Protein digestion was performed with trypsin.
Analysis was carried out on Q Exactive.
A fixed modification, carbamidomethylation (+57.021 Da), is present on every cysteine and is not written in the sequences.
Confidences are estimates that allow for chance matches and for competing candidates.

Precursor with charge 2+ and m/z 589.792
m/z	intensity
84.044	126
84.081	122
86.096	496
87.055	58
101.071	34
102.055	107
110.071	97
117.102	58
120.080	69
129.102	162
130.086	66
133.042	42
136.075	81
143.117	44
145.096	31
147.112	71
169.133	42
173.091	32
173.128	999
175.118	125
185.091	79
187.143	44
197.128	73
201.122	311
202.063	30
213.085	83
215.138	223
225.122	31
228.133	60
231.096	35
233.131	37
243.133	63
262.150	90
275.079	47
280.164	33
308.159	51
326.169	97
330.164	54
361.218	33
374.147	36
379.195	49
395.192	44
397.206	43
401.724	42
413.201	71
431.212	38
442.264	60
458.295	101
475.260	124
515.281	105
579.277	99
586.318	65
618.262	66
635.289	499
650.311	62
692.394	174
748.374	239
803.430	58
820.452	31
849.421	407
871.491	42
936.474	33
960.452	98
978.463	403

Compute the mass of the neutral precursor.
1177.569 Da; that is (m/z − 1.00728) times 2.

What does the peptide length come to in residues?
10 residues in total.

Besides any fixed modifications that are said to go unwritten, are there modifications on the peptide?
Yes, the peptide has deamidation on Q3.

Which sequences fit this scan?
1. SLQ[Deamidated]TICNVSR, confident

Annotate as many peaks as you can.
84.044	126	unknown
84.081	122	unknown
86.096	496	immonium L/I
87.055	58	immonium N
101.071	34	unknown
102.055	107	unknown
110.071	97	unknown
117.102	58	unknown
120.080	69	unknown
129.102	162	unknown
130.086	66	unknown
133.042	42	immonium C(cam)
136.075	81	unknown
143.117	44	unknown
145.096	31	unknown
147.112	71	unknown
169.133	42	unknown
173.091	32	unknown
173.128	999	a2
175.118	125	y1
185.091	79	unknown
187.143	44	int(TI-28)
197.128	73	int(TI-18)
201.122	311	b2
202.063	30	unknown
213.085	83	int(Q[Deamidated]T-18)
215.138	223	int(TI)
225.122	31	unknown
228.133	60	unknown
231.096	35	int(Q[Deamidated]T)
233.131	37	unknown
243.133	63	int(LQ[Deamidated])
262.150	90	y2
275.079	47	int(CN)
280.164	33	unknown
308.159	51	unknown
326.169	97	unknown
330.164	54	b3
361.218	33	y3
374.147	36	int(CNV)
379.195	49	unknown
395.192	44	unknown
397.206	43	unknown
401.724	42	unknown
413.201	71	b4-18
431.212	38	b4
442.264	60	unknown
458.295	101	unknown
475.260	124	y4
515.281	105	unknown
579.277	99	unknown
586.318	65	unknown
618.262	66	y5-17
635.289	499	y5
650.311	62	unknown
692.394	174	unknown
748.374	239	y6
803.430	58	unknown
820.452	31	unknown
849.421	407	y7
871.491	42	unknown
936.474	33	unknown
960.452	98	y8-18
978.463	403	y8

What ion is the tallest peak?
m/z 173.128 = a2; the first 2 residues (SL), charge 1+, minus CO.

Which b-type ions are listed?
b2, b3 and b4.

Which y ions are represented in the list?
y1, y2, y3, y4, y5, y6, y7 and y8.